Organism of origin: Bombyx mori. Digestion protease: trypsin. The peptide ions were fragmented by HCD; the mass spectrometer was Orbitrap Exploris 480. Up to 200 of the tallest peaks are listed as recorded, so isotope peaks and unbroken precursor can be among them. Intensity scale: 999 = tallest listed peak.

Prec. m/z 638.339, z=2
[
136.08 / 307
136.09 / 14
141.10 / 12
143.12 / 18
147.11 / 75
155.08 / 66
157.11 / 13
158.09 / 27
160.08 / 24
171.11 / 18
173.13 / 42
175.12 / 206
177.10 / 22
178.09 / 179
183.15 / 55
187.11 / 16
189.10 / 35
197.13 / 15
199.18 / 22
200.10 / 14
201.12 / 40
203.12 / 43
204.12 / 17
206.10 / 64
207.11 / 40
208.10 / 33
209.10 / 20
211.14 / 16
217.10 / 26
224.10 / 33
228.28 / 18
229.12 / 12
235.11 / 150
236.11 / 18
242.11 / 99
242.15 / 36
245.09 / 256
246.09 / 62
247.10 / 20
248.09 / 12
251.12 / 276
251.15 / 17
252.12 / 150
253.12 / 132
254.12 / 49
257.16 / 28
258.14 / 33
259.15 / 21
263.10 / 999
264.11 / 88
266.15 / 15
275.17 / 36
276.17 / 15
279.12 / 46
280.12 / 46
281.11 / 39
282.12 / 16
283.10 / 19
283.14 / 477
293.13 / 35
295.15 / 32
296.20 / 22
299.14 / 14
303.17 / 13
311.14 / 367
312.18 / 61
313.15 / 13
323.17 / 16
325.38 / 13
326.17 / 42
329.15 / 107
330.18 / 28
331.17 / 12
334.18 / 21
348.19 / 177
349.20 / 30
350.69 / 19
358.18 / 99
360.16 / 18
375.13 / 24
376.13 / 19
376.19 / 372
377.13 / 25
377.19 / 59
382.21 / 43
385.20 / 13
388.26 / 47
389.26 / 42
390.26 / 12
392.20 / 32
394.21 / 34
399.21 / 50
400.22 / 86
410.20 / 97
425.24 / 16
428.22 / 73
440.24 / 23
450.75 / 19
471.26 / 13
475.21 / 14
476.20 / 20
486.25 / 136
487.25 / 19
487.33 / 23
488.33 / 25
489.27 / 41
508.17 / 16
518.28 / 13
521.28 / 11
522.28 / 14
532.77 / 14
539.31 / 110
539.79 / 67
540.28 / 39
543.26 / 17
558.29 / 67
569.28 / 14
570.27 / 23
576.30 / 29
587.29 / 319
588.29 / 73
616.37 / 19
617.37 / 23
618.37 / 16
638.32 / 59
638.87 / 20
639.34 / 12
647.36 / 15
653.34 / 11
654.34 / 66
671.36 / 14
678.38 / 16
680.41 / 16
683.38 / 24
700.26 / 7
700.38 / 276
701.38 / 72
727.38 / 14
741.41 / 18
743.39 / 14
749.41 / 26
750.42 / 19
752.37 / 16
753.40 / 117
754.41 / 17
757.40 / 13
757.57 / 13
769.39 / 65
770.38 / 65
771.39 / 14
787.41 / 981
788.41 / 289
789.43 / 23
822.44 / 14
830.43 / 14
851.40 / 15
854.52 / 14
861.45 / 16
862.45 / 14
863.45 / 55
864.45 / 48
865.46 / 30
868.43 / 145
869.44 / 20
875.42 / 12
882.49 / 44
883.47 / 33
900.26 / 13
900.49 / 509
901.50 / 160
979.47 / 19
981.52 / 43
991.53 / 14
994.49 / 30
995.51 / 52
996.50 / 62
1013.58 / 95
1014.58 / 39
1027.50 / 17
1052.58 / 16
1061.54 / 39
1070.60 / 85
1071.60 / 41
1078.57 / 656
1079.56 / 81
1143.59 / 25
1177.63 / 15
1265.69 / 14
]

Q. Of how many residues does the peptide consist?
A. 11 residues long.

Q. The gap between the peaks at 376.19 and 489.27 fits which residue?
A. Observed difference: 113.08. Matching residue: leucine or isoleucine (L/I). Residue mass: 113.08.

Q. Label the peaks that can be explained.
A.
- 175.12: y1
- 312.18: y2
- 399.21: y3
- 486.25: y4
- 587.29: y5
- 700.38: y6
- 350.69: y6 2+
- 787.41: y7
- 394.21: y7 2+
- 900.49: y8
- 450.75: y8 2+
- 1013.58: y9
- 1070.60: y10
- 263.10: b2
- 376.19: b3
- 489.27: b4
- 576.30: b5
- 157.11: y1-H2O
- 158.09: y1-NH3
- 295.15: y2-NH3
- 569.28: y5-H2O
- 570.27: y5-NH3
- 769.39: y7-H2O
- 770.38: y7-NH3
- 385.20: y7-H2O 2+
- 882.49: y8-H2O
- 883.47: y8-NH3
- 1052.58: y10-H2O
- 245.09: b2-H2O
- 358.18: b3-H2O
- 471.26: b4-H2O
- 178.09: a1
- 235.11: a2
- 348.19: a3
- 143.12: GL-CO internal
- 171.11: GL internal
- 173.13: LS-CO internal
- 201.12: LS internal
- 136.08: Imm-Y
- 236.11: a2 M+1
- 264.11: b2 M+1
- 349.20: a3 M+1
- 377.19: b3 M+1
- 487.25: y4 M+1
- 588.29: y5 M+1
- 701.38: y6 M+1
- 788.41: y7 M+1
- 901.50: y8 M+1
- 1014.58: y9 M+1
- 1071.60: y10 M+1

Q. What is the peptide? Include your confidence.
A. [+42.0106]-YGLLSLTSSHR 0.90

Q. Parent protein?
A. Inter-alpha-trypsin inhibitor heavy chain H4-like (A0A8R2HM57), residues 698 to 708 (shared; other genes: 1).

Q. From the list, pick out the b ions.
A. b2, b3, b4 and b5.